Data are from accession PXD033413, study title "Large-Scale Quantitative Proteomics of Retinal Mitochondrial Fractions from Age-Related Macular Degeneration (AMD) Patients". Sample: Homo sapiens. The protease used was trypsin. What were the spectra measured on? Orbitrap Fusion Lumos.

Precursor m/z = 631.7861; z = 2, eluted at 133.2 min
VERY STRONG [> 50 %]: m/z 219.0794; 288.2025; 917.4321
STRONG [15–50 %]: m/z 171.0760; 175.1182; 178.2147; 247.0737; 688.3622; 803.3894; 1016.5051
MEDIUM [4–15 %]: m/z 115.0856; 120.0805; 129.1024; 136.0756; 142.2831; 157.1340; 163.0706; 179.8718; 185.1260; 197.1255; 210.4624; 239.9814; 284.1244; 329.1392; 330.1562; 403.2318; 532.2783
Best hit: DMVNDGVEDLR (0.99)
Modified residues: none
Chemical formula: C50H83N15O21S
Mass error: -2.5 ppm
Bonds covered: 8 of 10
Protein: Glutathione S-transferase P (GSTP1, P09211)
Precursor neutral mass: 1261.558 Da
Termini: one end was not made by the enzyme
What each peak is:
  288.20 y2
  219.08 a2
  917.43 y8
  247.07 b2
  688.36 y6
  803.39 y7
  175.12 y1
  1016.51 y9
  403.23 y3
  532.28 y4